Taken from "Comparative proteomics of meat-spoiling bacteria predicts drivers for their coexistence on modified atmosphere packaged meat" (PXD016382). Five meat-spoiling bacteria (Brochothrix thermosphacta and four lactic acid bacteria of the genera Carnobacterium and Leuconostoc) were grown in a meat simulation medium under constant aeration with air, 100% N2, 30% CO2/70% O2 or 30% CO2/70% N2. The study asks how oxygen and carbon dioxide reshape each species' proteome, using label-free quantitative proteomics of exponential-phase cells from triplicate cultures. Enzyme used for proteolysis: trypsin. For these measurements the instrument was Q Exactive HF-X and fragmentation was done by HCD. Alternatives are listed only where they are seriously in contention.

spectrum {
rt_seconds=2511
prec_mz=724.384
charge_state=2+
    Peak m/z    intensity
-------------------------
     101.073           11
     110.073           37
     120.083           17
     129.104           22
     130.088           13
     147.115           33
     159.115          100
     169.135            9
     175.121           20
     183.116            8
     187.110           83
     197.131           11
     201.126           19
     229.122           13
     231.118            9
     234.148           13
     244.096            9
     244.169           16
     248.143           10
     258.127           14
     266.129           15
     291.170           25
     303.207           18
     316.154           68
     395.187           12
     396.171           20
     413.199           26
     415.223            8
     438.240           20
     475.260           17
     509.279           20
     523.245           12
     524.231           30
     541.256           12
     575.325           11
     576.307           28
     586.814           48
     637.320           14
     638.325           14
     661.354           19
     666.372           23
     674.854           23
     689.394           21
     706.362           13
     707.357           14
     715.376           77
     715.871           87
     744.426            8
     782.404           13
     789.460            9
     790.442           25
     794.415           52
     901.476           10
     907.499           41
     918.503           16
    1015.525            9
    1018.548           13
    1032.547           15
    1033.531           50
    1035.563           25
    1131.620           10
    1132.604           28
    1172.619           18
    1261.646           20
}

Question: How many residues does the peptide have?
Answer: A total of 13 residues.

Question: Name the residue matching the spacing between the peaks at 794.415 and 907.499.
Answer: The two peaks differ by 113.084; this matches leucine or isoleucine (L/I), residue mass 113.084.

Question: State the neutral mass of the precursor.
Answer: First m/z − 1.00728, then × 2: 1446.753 Da.

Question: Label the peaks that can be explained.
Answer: y1 +K (147.12), y2 +S (234.15), y3 +G (291.17), y4 +F (438.24), y5 +A (509.28), y6 +E (638.33), y8 +GV (794.42), y9 +I (907.50), y10 +Q (1035.56), y11 +H (1172.62), y11^2+ (586.81), b3 +QFH (413.20), b4 +Q (541.26), y1-H2O (129.10), y1-NH3 (130.09), b2-H2O (258.13), b3-H2O (395.19), b3-NH3 (396.17), b4-H2O (523.25), b4-NH3 (524.23), b5-NH3 (637.32), a1 (101.07), a2 (248.14), precursor-H2O^2+ (715.38), precursor-NH3^2+ (715.87), VE-CO internal (201.13), VE internal (229.12), HQ internal (266.13), immonium H (110.07), immonium F (120.08)

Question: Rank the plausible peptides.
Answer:
1) QFHQIGVEAFGSK [0.90]

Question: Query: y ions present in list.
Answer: y1, y2, y3, y4, y5, y6, y8, y9, y10 and y11.

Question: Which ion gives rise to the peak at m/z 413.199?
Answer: Peak at m/z 413.199, assigned b3: the first 3 residues (QFH), charge 1+.

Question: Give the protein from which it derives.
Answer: Histidine--tRNA ligase (hisS, A0ABS7V4L8, Leuconostoc gelidum), residues 128 to 140; the same sequence is also encoded elsewhere (other genes: 1).

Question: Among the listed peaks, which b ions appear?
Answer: b3 and b4.